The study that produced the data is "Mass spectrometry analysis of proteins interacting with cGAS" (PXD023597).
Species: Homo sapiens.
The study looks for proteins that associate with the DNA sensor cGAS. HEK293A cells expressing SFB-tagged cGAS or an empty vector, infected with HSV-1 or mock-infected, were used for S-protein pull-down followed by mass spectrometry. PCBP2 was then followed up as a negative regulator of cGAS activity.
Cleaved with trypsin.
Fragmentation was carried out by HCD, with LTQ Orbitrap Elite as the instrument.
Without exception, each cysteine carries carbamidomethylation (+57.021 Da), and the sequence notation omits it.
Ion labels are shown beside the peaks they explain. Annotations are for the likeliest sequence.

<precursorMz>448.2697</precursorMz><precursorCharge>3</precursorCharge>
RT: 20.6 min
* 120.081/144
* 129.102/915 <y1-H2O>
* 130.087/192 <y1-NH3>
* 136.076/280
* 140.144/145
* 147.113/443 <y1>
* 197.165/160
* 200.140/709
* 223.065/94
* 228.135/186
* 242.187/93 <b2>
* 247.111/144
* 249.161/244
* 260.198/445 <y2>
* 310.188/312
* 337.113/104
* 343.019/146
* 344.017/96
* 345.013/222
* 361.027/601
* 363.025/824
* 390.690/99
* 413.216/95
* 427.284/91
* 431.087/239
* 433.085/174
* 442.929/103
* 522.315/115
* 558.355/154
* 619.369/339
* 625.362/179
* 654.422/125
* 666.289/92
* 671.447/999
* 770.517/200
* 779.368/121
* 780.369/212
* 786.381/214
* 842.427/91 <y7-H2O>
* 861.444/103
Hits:
  KIIKEEINDIK (90%)
Precursor mass error: +0.4 ppm | Explained intensity: 21% | Bond coverage: 3 of 10 | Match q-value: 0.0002 | Source protein: Cyclic GMP-AMP synthase (CGAS, Q8N884) | Observed mass: 1341.787 Da | Residues the ladder does not order: K1-I2, I3-D9